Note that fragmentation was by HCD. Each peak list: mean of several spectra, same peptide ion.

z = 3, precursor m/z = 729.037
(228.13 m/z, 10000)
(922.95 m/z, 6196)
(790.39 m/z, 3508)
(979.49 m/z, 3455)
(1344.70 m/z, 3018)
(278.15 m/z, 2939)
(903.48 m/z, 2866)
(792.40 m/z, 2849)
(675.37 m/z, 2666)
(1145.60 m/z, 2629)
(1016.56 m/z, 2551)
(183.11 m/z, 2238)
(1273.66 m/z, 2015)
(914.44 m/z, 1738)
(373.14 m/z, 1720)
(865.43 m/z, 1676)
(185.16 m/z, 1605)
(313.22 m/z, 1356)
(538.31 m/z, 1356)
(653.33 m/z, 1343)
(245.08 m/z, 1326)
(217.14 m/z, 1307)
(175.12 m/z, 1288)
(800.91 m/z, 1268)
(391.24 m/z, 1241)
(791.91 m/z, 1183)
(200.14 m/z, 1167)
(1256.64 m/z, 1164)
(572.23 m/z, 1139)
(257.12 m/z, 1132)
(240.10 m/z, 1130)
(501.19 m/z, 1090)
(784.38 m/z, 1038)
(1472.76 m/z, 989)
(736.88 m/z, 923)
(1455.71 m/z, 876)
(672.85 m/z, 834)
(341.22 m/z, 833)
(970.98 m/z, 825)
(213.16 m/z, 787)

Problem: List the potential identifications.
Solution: AGVLN(deam)EQQAQELIDHFIMK
How sure: 0.99

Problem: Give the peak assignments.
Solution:
m/z 185.16: internal-VL-CO
m/z 200.14: a3
m/z 213.16: internal-VL
m/z 228.13: b3
m/z 245.08: internal-N(deam)E
m/z 257.12: internal-QQ
m/z 278.15: y2
m/z 313.22: a4
m/z 341.22: b4
m/z 373.14: internal-N(deam)EQ
m/z 391.24: y3
m/z 501.19: internal-N(deam)EQQ
m/z 538.31: y4
m/z 653.33: y16 3+
m/z 672.85: y11 2+
m/z 675.37: y5
m/z 736.88: y12 2+
m/z 790.39: y6
m/z 791.91: y13-H2O 2+
m/z 792.40: y13-NH3 2+
m/z 800.91: y13 2+
m/z 865.43: y14 2+
m/z 903.48: y7
m/z 914.44: y15-NH3 2+
m/z 922.95: y15 2+
m/z 970.98: y16-NH3 2+
m/z 979.49: y16 2+
m/z 1016.56: y8
m/z 1145.60: y9
m/z 1256.64: y10-NH3
m/z 1273.66: y10
m/z 1344.70: y11
m/z 1472.76: y12